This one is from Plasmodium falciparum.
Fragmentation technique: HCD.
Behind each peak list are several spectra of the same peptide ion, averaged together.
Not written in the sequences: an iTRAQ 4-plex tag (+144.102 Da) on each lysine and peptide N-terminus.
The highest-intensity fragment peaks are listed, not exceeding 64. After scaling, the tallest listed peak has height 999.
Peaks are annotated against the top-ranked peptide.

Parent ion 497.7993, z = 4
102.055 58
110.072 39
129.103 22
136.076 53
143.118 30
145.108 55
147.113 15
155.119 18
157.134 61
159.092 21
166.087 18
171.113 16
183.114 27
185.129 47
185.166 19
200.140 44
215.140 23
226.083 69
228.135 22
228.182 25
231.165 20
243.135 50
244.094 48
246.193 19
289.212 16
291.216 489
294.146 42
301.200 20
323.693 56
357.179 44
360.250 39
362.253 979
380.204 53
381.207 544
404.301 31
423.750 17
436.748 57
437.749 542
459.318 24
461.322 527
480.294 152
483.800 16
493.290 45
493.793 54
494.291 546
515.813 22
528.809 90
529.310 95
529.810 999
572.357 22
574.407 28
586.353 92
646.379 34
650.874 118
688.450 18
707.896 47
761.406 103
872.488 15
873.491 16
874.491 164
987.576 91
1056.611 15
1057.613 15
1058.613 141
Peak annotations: {"y1 +K": 291.216, "y2 +A": 362.253, "y3 +V": 461.322, "y3^2": 231.165, "y4 +I": 574.407, "y5 +N": 688.450, "b3 +NKD": 646.379, "b3^2": 323.693, "b4 +D": 761.406, "b4^2": 381.207, "b5 +L": 874.491, "b5^2": 437.749, "b6 +I": 987.576, "b6^2": 494.291, "b7 +A": 1058.613, "b7^2": 529.810, "b8^2 +I": 586.353, "b9^2 +E": 650.874, "b10^2 +N": 707.896, "internal VA-28": 143.118, "internal IA-28": 157.134, "internal VA": 171.113, "internal IA": 185.129, "internal NI-28": 200.140, "internal IE-28": 215.140, "internal EN-18": 226.083, "internal NI": 228.135, "internal IE": 243.135, "internal EN": 244.094, "internal IEN": 357.179, "imm. E": 102.055, "intact tag": 145.108}
Best candidate: NKDDLIAIENIVAK - 0.99
Modifications: only the fixed ones
Calculated mass: 1987.1679 Da
Residues the ladder does not order: N1-D3